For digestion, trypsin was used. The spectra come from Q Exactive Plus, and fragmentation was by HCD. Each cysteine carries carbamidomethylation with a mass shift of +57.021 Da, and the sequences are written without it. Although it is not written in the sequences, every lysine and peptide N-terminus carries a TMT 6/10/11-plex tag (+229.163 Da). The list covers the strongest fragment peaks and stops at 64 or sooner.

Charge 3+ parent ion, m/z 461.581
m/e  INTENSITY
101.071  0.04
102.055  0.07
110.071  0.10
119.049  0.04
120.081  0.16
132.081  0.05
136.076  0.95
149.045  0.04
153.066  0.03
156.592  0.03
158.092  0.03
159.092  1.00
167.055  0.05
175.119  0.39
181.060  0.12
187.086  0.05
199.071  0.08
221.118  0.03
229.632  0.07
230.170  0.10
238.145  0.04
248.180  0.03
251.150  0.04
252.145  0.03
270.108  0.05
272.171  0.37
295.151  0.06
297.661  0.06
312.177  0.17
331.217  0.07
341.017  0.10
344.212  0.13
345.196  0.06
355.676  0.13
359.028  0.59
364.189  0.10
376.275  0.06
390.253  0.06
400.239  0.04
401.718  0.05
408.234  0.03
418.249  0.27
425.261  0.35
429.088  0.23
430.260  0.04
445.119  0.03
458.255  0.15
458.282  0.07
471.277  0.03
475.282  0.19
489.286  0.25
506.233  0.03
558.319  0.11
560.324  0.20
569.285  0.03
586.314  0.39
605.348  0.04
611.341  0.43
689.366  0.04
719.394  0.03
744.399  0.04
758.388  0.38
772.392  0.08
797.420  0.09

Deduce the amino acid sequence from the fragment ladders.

Neutral precursor mass: 1381.721 Da, from m/z 461.581 at charge 3+.

y series, read from the C-terminus, starting from water plus a proton (19.018):
y1 175.119: +156.101 = R
y2 312.177: +137.058 = H
y3 425.261: +113.084 = L/I
y4 611.341: +186.080 = W
y5 797.420: +186.079 = W
MH+ exceeds the last y ion by 585.31, corresponding to a stretch of undetermined residues

b-ion series, N-terminus onward, starting at 1.007 (a proton):
b1 344.212: +343.205 = N with the terminal +229.16
b2 458.255: +114.043 = N
b3 586.314: +128.059 = Q
b4 772.392: +186.078 = W

The peptide that matches is NNQWWLHR, with a calculated mass of 1381.721 Da. The steps do not tell L from I, so the letters chosen there are not shown by the ladders.

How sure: 99%
Marked peaks:
m/z 175.119: y1
m/z 312.177: y2
m/z 156.592: y2^2
m/z 425.261: y3
m/z 611.341: y4
m/z 797.420: y5
m/z 344.212: b1
m/z 458.255: b2
m/z 586.314: b3
m/z 772.392: b4
m/z 158.092: y1-NH3
m/z 295.151: y2-NH3
m/z 408.234: y3-NH3
m/z 297.661: y4-NH3^2
m/z 569.285: b3-NH3
m/z 430.260: a2
m/z 558.319: a3
m/z 744.399: a4
m/z 101.071: imm(Q)
m/z 110.071: imm(H)
m/z 159.092: imm(W)
m/z 230.170: tag ion